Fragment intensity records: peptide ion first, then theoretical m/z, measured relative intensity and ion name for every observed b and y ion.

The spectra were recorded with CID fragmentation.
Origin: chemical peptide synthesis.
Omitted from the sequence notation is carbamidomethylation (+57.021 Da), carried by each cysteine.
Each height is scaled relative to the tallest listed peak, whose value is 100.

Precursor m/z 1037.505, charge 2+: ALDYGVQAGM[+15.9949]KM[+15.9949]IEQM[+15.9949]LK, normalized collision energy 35
300.155 1 b3
407.232 5 y3
463.219 1 b4
520.240 5 b5
535.291 10 y4
575.782 3 b11^2+
600.295 5 y9^2+
619.309 12 b6
649.299 2 b12^2+
664.325 12 y11^2+
664.333 12 y5
728.354 6 y12^2+
747.367 13 b7
770.363 2 b14^2+
777.417 11 y6
777.888 11 y13^2+
806.399 13 y14^2+
818.404 20 b8
834.392 8 b15^2+
875.426 16 b9
887.930 100 y15^2+
907.910 13 b16^2+
924.453 18 y7
945.444 32 y16^2+
964.452 38 b17^2+
1001.986 14 y17^2+
1022.461 17 b10
1052.548 7 y8
1150.556 12 b11
1199.583 8 y9
1256.605 21 y10
1297.592 5 b12
1327.642 28 y11
1410.676 7 b13
1455.700 11 y12
1539.718 23 b14
1554.769 2 y13
1611.790 3 y14
1667.777 5 b15
1814.812 2 b16
1889.881 1 y16
1927.896 1 b17

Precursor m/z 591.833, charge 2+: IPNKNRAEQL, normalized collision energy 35
211.144 1 b2
260.160 1 y2
325.187 1 b3
397.735 1 b7^2+
429.743 3 y7^2+
453.282 3 b4
460.240 1 y4
462.257 1 b8^2+
486.765 8 y8^2+
526.286 42 b9^2+
535.291 100 y9^2+
567.325 1 b5
616.341 3 y5
723.426 2 b6
730.384 13 y6
794.463 3 b7
858.479 6 y7
923.506 10 b8
972.522 5 y8
1069.575 2 y9

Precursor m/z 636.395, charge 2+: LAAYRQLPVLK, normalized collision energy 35
185.128 1 b2
256.166 2 b3
260.197 24 y2
285.205 1 y5^2+
288.169 1 b5^2+
349.234 1 y6^2+
352.198 1 b6^2+
359.265 3 y3
408.740 4 b7^2+
419.229 1 b4
456.318 55 y4
457.266 33 b8^2+
506.801 18 b9^2+
508.816 4 y8^2+
544.335 22 y9^2+
563.343 3 b10^2+
569.402 5 y5
575.330 7 b5
579.853 11 y10^2+
697.461 4 y6
703.389 13 b6
816.473 95 b7
853.562 4 y7
913.525 3 b8
1012.594 100 b9
1016.625 4 y8
1087.662 7 y9
1125.678 71 b10
1158.699 1 y10